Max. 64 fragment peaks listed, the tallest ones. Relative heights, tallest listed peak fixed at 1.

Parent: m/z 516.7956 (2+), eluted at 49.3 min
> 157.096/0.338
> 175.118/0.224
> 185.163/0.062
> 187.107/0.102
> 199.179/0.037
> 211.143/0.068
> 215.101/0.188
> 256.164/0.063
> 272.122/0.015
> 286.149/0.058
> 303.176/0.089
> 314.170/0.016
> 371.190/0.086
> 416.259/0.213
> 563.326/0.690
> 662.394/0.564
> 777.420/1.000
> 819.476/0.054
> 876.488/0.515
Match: GVVDVFIQR 0.99
Molecular formula: C47H77N13O13
Backbone bonds with an ion: 7 of 8
Residues whose order the peaks leave open: G1-V2
What each peak is: b2 at 157.096 | y1 at 175.118 | int VD-28 at 187.107 | int VD at 215.101 | b3 at 256.164 | y2-17 at 286.149 | y2 at 303.176 | int VVD at 314.170 | b4 at 371.190 | y3 at 416.259 | y4 at 563.326 | y5 at 662.394 | y6 at 777.420 | y7 at 876.488

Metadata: The proteins had been digested by trypsin. The data come from Q Exactive HF.